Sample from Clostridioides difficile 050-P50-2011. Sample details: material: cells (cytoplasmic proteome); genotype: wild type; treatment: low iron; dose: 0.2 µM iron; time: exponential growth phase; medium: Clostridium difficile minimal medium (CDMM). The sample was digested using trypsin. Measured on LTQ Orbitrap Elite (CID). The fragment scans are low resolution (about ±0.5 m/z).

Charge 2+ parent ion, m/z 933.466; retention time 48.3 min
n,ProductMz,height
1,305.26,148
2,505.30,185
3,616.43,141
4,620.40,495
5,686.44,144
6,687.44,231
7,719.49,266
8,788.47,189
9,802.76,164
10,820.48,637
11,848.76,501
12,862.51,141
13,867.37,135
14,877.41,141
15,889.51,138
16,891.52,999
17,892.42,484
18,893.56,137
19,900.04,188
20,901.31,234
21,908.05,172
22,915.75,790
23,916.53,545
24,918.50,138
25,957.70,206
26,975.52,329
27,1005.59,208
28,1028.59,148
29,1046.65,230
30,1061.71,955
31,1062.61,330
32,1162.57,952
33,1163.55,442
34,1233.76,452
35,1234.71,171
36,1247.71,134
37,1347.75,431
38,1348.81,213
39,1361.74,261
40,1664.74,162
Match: IGYGGANATGIATVDAETGK
Probability: 0.99
Elemental formula: C79H128N22O30 | Bonds covered: 13 of 19 | Order not fixed by the main ion series: Y3-A6, A16-E17, T18-K20
Fragment matches:
305.26  y3
505.30  y5
620.40  y6
719.49  y7
820.48  y8
891.52  y9
1061.71  y11
1162.57  y12
1233.76  y13
1347.75  y14
848.76  y18++
877.41  y19++
862.51  b10
975.52  b11
1046.65  b12
1361.74  b15
616.43  b7-NH3
686.44  b8-H2O
687.44  b8-NH3
788.47  b9-NH3
957.70  b11-H2O
1028.59  b12-H2O
892.42  y9 iso1
1062.61  y11 iso1
1163.55  y12 iso1
1234.71  y13 iso1
1348.81  y14 iso1